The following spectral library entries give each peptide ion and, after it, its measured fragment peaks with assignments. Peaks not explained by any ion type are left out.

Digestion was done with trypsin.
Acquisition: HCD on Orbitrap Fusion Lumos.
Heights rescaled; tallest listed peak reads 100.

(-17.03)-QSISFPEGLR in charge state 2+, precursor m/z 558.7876
120.0811	9	imm F
173.1274	4	SI-CO internal
175.1179	6	y1
183.1111	6	SI-H2O internal
199.0692	3	b2
201.1228	5	SI internal
227.1010	2	PE internal
284.1250	3	PEG internal
284.1594	8	a3
286.1625	9	y5 2+
294.1435	6	b3-H2O
312.1545	4	b3
345.2239	13	y3
371.1912	4	a4
381.1767	28	b4-H2O
397.2049	3	PEGL internal
399.1879	13	b4
571.3192	100	y5
718.3907	17	y6
755.3242	3	b7-NH3
805.4173	17	y7
Est. probability: 0.99